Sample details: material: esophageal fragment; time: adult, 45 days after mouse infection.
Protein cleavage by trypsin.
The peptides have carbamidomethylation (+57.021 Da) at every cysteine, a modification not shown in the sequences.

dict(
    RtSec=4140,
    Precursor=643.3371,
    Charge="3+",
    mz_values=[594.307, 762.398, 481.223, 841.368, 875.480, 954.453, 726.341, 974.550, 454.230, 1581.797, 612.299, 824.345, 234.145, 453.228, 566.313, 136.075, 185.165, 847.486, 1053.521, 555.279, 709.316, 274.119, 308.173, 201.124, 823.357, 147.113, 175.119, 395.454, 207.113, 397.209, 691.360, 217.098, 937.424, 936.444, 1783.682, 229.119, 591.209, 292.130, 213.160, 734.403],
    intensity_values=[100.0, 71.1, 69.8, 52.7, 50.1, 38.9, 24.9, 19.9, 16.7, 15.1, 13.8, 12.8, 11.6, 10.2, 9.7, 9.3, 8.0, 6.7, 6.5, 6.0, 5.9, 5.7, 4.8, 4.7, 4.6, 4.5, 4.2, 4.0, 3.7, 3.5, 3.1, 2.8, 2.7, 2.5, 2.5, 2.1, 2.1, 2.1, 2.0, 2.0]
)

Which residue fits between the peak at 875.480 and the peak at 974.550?
The match is valine (V): gap 99.070, residue mass 99.068.

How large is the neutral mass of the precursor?
The expression (m/z − 1.00728) × 3 evaluates to 1926.989 Da.

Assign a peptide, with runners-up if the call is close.
[+42.0106]-MIGHLPAIVIDNGTGYSK, probability 99%

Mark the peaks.
594.307 b5; 762.398 b7; 481.223 b4; 841.368 y8; 875.480 b8; 954.453 y9; 726.341 y7; 974.550 b9; 454.230 y4; 612.299 y6; 824.345 y8-NH3; 234.145 y2; 453.228 a4; 566.313 a5; 136.075 imm(Y); 185.165 IV-CO internal; 847.486 a8; 1053.521 y10; 555.279 y5; 709.316 y7-NH3; 308.173 IGH internal; 201.124 ID-CO internal; 823.357 y8-H2O; 147.113 y1; 397.209 y3; 691.360 b6; 937.424 y9-NH3; 936.444 y9-H2O; 229.119 ID internal; 213.160 IV internal; 734.403 a7

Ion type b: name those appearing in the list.
b4, b5, b6, b7, b8 and b9.

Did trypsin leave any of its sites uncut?
Zero missed sites.

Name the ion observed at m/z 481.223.
The ion at m/z 481.223 is b4, corresponding to the first 4 residues (MIGH), charge 1+.